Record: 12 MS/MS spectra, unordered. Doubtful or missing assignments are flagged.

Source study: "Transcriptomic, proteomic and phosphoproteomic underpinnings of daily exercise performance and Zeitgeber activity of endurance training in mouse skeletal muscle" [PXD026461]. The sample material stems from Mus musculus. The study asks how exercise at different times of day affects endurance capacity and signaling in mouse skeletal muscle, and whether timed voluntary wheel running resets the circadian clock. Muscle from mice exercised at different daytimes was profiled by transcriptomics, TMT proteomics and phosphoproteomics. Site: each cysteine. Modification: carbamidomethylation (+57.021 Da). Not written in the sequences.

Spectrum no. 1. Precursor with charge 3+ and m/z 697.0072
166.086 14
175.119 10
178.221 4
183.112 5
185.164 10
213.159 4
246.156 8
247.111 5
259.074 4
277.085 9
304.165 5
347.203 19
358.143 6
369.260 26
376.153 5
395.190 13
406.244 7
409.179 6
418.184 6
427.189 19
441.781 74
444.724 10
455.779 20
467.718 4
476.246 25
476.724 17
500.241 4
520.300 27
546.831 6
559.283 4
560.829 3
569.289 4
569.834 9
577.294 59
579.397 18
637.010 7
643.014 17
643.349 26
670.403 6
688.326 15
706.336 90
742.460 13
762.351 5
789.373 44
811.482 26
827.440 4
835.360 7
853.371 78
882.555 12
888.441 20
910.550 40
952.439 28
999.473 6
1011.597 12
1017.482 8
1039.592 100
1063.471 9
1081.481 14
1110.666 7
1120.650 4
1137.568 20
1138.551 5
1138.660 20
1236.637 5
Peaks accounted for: 175.119 = y1, 185.164 = a2, 213.159 = b2, 246.156 = y2, 247.111 = int(VM[+15.9949]), 259.074 = int(M[+15.9949]E-H2O), 277.085 = int(M[+15.9949]E), 347.203 = y3, 358.143 = int(EVM[+15.9949]-H2O), 369.260 = b3, 376.153 = int(EVM[+15.9949]), 395.190 = y7-CH4SO^2, 406.244 = b7-H3PO4^2, 418.184 = y7-H2O^2, 427.189 = y7^2, 444.724 = y8-CH4SO^2, 455.779 = b8-H3PO4^2, 467.718 = y8-H2O^2, 476.246 = y4, 476.724 = y8^2, 520.300 = b9-H3PO4^2, 559.283 = y5-H2O, 569.289 = b9^2, 569.834 = b10-H3PO4^2, 577.294 = y5, 579.397 = b5, 643.349 = b11-H3PO4^2, 688.326 = y6-H2O, 706.336 = y6, 742.460 = b6, 789.373 = y7-CH4SO, 811.482 = b7-H3PO4, 835.360 = y7-H2O, 853.371 = y7, 888.441 = y8-CH4SO, 910.550 = b8-H3PO4, 952.439 = y8, 1017.482 = y9-CH4SO, 1039.592 = b9-H3PO4, 1063.471 = y9-H2O, 1081.481 = y9, 1137.568 = b9, 1138.660 = b10-H3PO4, 1236.637 = b10
Call: LVRPLYS[+79.9663]VEVM[+15.9949]ETETAR [99%]
Share of listed intensity explained: 82% | Cleavages seen: 13 of 16

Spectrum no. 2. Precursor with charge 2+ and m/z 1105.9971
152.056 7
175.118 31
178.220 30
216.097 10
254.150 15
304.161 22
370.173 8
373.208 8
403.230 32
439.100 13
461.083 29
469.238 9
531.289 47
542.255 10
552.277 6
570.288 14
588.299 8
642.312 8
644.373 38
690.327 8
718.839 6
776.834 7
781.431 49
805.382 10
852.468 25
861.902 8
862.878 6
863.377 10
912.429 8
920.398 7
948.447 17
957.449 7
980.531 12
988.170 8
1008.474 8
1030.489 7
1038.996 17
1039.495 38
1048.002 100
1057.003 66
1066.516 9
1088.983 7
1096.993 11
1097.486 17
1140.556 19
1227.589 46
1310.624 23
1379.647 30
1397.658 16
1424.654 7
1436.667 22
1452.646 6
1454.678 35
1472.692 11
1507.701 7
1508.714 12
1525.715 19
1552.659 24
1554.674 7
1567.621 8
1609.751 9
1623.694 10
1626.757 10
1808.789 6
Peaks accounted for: 175.118 = y1, 216.097 = int(TN), 254.150 = b3-H2O, 304.161 = y2, 373.208 = b4, 403.230 = y3, 469.238 = b5-H2O, 531.289 = y4, 570.288 = b6-H2O, 588.299 = b6, 642.312 = b7-NH3, 644.373 = y5, 776.834 = y13^2, 781.431 = y6, 852.468 = y7, 862.878 = y15^2, 863.377 = y15^2+i, 980.531 = y8, 1057.003 = p-H3PO4^2, 1096.993 = p-H2O^2, 1097.486 = p-NH3^2, 1140.556 = y9, 1227.589 = y10, 1310.624 = y11-H3PO4, 1397.658 = y12-H3PO4, 1454.678 = y13-H3PO4, 1525.715 = y14-H3PO4, 1552.659 = y13, 1567.621 = b15, 1623.694 = y14, 1626.757 = y15-H3PO4
Call: VTATNTAGST[+79.9663]SCQAHLQVER [75%]; alternatively VTATNTAGSTS[+79.9663]CQAHLQVER [15%]; alternatively VTATNTAGS[+79.9663]TSCQAHLQVER [5%]
The site of the modification is ambiguous.

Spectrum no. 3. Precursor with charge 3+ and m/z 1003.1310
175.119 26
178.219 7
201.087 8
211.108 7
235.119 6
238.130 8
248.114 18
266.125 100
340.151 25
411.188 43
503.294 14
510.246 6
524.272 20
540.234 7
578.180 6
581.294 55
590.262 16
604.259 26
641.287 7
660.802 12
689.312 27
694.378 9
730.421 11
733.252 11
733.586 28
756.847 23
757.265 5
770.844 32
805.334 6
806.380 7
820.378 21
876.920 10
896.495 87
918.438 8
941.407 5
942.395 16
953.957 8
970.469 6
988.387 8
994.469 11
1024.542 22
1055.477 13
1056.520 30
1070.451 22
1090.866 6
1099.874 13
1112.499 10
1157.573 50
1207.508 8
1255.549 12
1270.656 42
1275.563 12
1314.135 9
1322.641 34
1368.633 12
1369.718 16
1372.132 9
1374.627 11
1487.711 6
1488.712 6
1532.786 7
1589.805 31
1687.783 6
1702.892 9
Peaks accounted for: 175.119 = y1, 235.119 = int(HP), 238.130 = a3, 248.114 = b3-H2O, 266.125 = b3, 503.294 = y5, 510.246 = b5, 604.259 = b10^2, 641.287 = b6, 660.802 = b11^2, 689.312 = b12^2, 730.421 = y7, 770.844 = b13^2, 805.334 = int(PFMWNE), 820.378 = b14^2, 876.920 = b15^2, 896.495 = y9-H3PO4, 918.438 = b16-H2O^2, 941.407 = b8, 970.469 = p-H3PO4^3, 994.469 = y9, 1056.520 = y10-H3PO4, 1070.451 = b9, 1157.573 = y11-H3PO4, 1207.508 = b10, 1255.549 = y11, 1270.656 = y12-H3PO4, 1322.641 = y23-H3PO4^2, 1368.633 = y12, 1369.718 = y13-H3PO4, 1532.786 = y14-H3PO4, 1589.805 = y15-H3PO4, 1687.783 = y15, 1702.892 = y16-H3PO4
Call: AGHPFMWNEHLGYVLTCPS[+79.9663]NLGTGLR [99%]
Share of listed intensity explained: 63% | Cleavages seen: 15 of 25

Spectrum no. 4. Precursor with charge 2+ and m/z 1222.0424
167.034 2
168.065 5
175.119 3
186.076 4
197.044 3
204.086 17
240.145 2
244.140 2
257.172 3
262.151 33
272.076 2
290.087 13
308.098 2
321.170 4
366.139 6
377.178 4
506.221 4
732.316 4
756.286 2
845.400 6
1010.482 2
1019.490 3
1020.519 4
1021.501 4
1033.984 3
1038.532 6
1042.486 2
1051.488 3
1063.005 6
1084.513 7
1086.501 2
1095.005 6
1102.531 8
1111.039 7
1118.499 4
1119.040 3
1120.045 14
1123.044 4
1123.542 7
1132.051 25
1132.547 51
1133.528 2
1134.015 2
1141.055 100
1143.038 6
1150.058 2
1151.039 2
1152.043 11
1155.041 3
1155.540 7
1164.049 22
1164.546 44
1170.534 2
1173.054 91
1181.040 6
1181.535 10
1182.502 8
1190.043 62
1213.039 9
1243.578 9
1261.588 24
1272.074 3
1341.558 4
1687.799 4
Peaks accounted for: 175.119 = y1, 240.145 = b2-CH4SO, 244.140 = y2-H2O, 262.151 = y2, 377.178 = y3, 506.221 = y4, 732.316 = y6, 756.286 = b5, 845.400 = y7, 1042.486 = b18-H3PO4^2, 1084.513 = b9-H3PO4, 1095.005 = y19-H3PO4^2, 1118.499 = b9-CH4SO, 1173.054 = p-H3PO4^2, 1182.502 = b9, 1190.043 = p-CH4SO^2, 1213.039 = p-H2O^2, 1243.578 = y11-H2O, 1261.588 = y11, 1687.799 = y15
Call: RM[+15.9949]S[+79.9663]REPTLDSISELPEEDSR [90%]
Share of listed intensity explained: 39% | Cleavages seen: 8 of 19

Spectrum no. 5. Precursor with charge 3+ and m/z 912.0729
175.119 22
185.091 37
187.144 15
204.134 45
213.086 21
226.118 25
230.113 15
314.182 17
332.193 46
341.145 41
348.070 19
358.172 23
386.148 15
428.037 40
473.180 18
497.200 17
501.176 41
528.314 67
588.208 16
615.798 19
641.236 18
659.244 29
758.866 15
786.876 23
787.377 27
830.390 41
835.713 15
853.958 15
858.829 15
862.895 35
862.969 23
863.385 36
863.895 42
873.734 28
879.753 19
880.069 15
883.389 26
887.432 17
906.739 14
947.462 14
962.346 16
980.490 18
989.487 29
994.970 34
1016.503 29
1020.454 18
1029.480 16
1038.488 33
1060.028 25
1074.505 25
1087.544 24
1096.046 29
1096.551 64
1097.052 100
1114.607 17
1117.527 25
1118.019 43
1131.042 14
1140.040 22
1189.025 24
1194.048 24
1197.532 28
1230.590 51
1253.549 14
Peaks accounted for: 185.091 = a2, 204.134 = y2, 213.086 = b2, 226.118 = int(PQ), 314.182 = y3-H2O, 332.193 = y3, 341.145 = b3, 386.148 = int(PQC), 473.180 = a4, 501.176 = b4, 528.314 = y5, 588.208 = b5, 615.798 = y11^2, 641.236 = b6-H2O, 659.244 = b6, 786.876 = y15^2, 787.377 = y15^2+i, 830.390 = y16^2, 873.734 = y25^3, 883.389 = y8, 962.346 = b9, 989.487 = y20-H3PO4^2, 994.970 = y19^2, 1020.454 = y9, 1029.480 = y20-H2O^2, 1038.488 = y20^2, 1117.527 = y22^2, 1118.019 = y22^2+i, 1189.025 = y23-NH3^2, 1197.532 = y23^2, 1230.590 = y11
Call: DPQCSASSELSGPSTPLHTSS[+79.9663]PVQGK [70%]; alternatively DPQCSASSELSGPSTPLHTS[+79.9663]SPVQGK [20%]; alternatively DPQCSASSELSGPSTPLHT[+79.9663]SSPVQGK [10%]
The site of the modification is ambiguous.

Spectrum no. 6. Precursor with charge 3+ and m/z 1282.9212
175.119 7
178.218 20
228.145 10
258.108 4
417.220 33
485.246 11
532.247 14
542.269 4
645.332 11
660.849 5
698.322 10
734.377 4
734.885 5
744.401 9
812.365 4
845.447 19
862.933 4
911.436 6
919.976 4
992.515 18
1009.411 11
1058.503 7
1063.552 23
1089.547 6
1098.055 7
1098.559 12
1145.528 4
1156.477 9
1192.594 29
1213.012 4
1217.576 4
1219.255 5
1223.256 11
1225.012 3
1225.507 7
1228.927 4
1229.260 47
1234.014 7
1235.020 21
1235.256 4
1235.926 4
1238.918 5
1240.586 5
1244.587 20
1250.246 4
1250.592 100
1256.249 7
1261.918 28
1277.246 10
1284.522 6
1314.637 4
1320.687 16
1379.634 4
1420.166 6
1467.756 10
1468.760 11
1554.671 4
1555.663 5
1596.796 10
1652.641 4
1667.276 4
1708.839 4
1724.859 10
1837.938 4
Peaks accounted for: 175.119 = y1, 228.145 = b2, 258.108 = int(QE), 417.220 = y3, 485.246 = b5, 532.247 = y4, 542.269 = b6, 645.332 = y5, 660.849 = y11^2, 698.322 = b8-H3PO4, 734.377 = y12^2, 734.885 = y12^2+i, 744.401 = y6, 812.365 = b9-H3PO4, 845.447 = y7, 862.933 = y14^2, 911.436 = b10-H3PO4, 992.515 = y8, 1009.411 = b10, 1058.503 = b11-H3PO4, 1063.552 = y9, 1089.547 = y18-NH3^2, 1098.055 = y18^2, 1098.559 = y18^2+i, 1145.528 = b12-H3PO4, 1156.477 = b11, 1192.594 = y10, 1225.507 = b12-H2O, 1277.246 = p-NH3^3, 1320.687 = y11, 1467.756 = y12, 1468.760 = y12+i, 1554.671 = b15-H3PO4, 1555.663 = b15-H3PO4+i, 1596.796 = y13, 1652.641 = b15, 1724.859 = y14, 1837.938 = y15
Call: RAGAEGSS[+79.9663]NVFSM[+15.9949]FDQTQIQEFKEAFTVIDQNR [50%]; alternatively RAGAEGS[+79.9663]SNVFSM[+15.9949]FDQTQIQEFKEAFTVIDQNR [45%]
The site of the modification is ambiguous.

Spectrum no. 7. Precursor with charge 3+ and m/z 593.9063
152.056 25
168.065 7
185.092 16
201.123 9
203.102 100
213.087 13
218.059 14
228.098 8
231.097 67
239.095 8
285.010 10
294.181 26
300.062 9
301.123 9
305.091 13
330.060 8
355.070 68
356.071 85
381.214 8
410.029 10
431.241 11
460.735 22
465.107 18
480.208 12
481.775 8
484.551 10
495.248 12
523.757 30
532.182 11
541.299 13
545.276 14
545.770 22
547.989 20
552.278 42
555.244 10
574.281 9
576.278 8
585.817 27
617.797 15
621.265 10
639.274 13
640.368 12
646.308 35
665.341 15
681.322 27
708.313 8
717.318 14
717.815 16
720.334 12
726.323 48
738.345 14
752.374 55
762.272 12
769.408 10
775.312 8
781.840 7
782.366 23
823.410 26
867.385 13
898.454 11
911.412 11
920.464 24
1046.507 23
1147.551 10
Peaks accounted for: 203.102 = a2, 213.087 = b2-H2O, 218.059 = int(CG), 231.097 = b2, 294.181 = y2, 305.091 = int(CGS), 431.241 = y3, 460.735 = y8^2, 495.248 = y9-H3PO4^2, 523.757 = y10-H3PO4^2, 574.281 = y11-H3PO4^2, 617.797 = y12-H3PO4^2, 646.308 = y13-H3PO4^2, 665.341 = y5, 726.323 = y14-H3PO4^2, 752.374 = y6, 762.272 = b8-H3PO4, 775.312 = y14^2, 823.410 = y7, 920.464 = y8, 1046.507 = y10-H3PO4, 1147.551 = y11-H3PO4
Call: TECGSTGS[+79.9663]PASSFHFK [99%]
Share of listed intensity explained: 46% | Cleavages seen: 7 of 15

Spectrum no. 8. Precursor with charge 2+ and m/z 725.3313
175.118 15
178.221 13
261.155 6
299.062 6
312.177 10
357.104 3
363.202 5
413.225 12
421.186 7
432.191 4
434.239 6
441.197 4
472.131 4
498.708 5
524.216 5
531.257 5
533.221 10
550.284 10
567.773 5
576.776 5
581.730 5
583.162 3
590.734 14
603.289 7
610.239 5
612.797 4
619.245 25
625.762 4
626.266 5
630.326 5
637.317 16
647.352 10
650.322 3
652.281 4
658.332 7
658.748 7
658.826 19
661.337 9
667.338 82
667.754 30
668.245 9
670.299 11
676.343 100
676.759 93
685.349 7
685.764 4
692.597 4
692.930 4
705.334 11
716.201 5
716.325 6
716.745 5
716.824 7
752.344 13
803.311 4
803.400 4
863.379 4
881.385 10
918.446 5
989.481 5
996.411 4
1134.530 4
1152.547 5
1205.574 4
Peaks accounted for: 261.155 = y2, 363.202 = b3, 421.186 = y3, 434.239 = b4, 531.257 = b5-NH3, 576.776 = y10-H3PO4^2, 603.289 = b11-H3PO4^2, 625.762 = y10^2, 626.266 = y10^2+i, 630.326 = b6-NH3, 647.352 = b6, 652.281 = b11^2, 676.343 = p-H3PO4^2, 705.334 = y6-H3PO4, 716.325 = p-H2O^2, 716.824 = p-NH3^2, 803.311 = y6, 803.400 = b8-H3PO4, 918.446 = y8-H3PO4, 989.481 = y9-H3PO4, 1152.547 = y10-H3PO4, 1205.574 = b11-H3PO4
Call: KAYANVS[+79.9663]SKCNK [55%]; alternatively KAYANVSS[+79.9663]KCNK [45%]
The site of the modification is ambiguous.

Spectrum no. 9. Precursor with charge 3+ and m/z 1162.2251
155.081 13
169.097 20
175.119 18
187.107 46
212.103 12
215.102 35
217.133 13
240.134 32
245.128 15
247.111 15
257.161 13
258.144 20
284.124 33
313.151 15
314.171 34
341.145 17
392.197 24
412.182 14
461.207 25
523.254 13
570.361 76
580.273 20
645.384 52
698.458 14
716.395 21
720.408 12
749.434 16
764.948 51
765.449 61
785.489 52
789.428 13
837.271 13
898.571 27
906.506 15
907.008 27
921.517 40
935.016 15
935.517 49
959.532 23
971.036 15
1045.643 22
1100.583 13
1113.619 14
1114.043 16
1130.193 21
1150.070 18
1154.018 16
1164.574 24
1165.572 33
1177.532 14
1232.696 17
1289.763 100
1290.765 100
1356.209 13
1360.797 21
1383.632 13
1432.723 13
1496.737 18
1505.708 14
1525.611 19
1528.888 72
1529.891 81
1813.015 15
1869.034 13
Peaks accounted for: nothing assigned
Call: not identified

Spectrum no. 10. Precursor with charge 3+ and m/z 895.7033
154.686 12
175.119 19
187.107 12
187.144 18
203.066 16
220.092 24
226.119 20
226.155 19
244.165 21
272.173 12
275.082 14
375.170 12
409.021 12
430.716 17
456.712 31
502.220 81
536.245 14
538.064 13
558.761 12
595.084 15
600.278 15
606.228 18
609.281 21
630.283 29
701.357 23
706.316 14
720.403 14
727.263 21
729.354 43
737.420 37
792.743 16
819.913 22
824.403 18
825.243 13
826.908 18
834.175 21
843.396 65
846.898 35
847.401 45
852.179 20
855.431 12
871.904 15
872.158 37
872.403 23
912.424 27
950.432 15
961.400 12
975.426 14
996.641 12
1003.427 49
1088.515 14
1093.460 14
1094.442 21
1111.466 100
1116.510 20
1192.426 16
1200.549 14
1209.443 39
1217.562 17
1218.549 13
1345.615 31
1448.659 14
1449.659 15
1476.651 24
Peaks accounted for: 203.066 = y2-NH3, 220.092 = y2, 275.082 = int(NC), 375.170 = int(CLT), 502.220 = b4, 558.761 = b9^2, 600.278 = b10-H2O^2, 609.281 = b10^2, 630.283 = b5, 701.357 = a6, 727.263 = y7-H3PO4, 729.354 = b6, 825.243 = y7, 843.396 = b7, 975.426 = a8, 1003.427 = b8, 1088.515 = a9, 1111.466 = y11-H3PO4, 1116.510 = b9, 1192.426 = y11-NH3, 1200.549 = b10-NH3, 1209.443 = y11, 1217.562 = b10, 1218.549 = b10+i, 1345.615 = b11, 1448.659 = a12, 1449.659 = a12+i, 1476.651 = b12
Call: RTEDQVNCLTQMPSSIHS[+79.9663]DGESN [85%]; alternatively RTEDQVNCLTQMPSS[+79.9663]IHSDGESN [10%]
The site of the modification is ambiguous.
Share of listed intensity explained: 52% | Cleavages seen: 11 of 22

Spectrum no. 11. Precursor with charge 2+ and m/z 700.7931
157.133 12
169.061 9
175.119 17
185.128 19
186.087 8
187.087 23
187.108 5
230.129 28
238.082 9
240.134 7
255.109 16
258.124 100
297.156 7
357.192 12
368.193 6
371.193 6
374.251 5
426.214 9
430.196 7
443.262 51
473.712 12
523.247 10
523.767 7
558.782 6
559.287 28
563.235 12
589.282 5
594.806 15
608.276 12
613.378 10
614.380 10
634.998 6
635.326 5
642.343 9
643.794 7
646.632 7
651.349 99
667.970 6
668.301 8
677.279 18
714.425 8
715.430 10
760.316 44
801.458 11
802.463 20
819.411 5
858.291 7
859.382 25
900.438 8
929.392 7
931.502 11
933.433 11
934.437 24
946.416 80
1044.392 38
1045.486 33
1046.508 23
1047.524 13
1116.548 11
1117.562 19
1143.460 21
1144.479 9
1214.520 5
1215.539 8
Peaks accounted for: 175.119 = y1, 187.108 = int(VS), 230.129 = a2, 258.124 = b2, 357.192 = b3, 426.214 = b4-H2O, 430.196 = y7-H3PO4^2, 473.712 = y8-H3PO4^2, 523.247 = y9-H3PO4^2, 563.235 = y4, 677.279 = y5, 760.316 = y6-H3PO4, 858.291 = y6, 859.382 = y7-H3PO4, 946.416 = y8-H3PO4, 1044.392 = y8, 1045.486 = y9-H3PO4, 1143.460 = y9, 1144.479 = y9+i
Call: AWVSVT[+79.9663]NNCNR [99%]
Share of listed intensity explained: 44% | Cleavages seen: 6 of 10

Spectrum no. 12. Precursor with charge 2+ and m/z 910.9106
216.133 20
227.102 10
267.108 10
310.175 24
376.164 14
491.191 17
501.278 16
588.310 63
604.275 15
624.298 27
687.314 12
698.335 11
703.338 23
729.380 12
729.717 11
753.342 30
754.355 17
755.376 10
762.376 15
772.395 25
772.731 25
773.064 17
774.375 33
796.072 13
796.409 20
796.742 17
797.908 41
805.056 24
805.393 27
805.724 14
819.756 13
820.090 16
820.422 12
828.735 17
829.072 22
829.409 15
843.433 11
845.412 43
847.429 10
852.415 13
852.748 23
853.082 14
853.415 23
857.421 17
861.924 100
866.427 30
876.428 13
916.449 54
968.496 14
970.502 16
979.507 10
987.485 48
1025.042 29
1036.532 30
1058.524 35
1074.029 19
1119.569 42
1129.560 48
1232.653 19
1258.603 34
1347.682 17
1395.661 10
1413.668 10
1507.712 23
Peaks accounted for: 216.133 = b2, 310.175 = y2, 376.164 = b3, 491.191 = b4, 604.275 = b5, 624.298 = y5, 687.314 = b6-H3PO4, 753.342 = y6, 754.355 = y13-H3PO4^2, 857.421 = b8-H3PO4, 861.924 = p-H3PO4^2, 866.427 = y7, 970.502 = b9-H3PO4, 979.507 = y8, 1036.532 = y9, 1119.569 = y10-H3PO4, 1232.653 = y11-H3PO4, 1347.682 = y12-H3PO4, 1413.668 = b13-H3PO4, 1507.712 = y13-H3PO4
Call: SKCDIT[+79.9663]GLIEGQEYK [99%]
Share of listed intensity explained: 34% | Cleavages seen: 10 of 14